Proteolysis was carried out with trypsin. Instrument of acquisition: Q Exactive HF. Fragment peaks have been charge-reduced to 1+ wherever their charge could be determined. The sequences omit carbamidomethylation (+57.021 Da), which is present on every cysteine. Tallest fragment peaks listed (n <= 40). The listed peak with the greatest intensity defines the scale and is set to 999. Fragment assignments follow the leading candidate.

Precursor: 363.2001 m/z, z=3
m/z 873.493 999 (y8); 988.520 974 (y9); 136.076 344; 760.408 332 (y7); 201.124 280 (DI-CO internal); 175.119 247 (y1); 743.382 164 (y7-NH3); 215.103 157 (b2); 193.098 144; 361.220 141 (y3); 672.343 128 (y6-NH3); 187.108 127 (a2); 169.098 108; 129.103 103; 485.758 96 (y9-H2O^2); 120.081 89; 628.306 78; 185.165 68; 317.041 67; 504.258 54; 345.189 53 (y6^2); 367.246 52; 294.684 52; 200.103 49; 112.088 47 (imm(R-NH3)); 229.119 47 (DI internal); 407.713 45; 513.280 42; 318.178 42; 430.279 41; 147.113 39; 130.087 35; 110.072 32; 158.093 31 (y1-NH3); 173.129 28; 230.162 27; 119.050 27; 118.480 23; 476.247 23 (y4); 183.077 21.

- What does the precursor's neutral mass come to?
  1086.578 Da. Working: subtract the proton mass 1.00728 from the m/z, then multiply by 3.

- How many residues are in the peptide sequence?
  A total of 10 residues.

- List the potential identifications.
  VDIAGRDVSR (firm)

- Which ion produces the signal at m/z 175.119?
  At m/z 175.119 the ion is y1, which denotes the last residue (R), charge 1+.

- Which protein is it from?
  Beta-centractin (Actr1b, Q8R5C5), residues 183 to 192.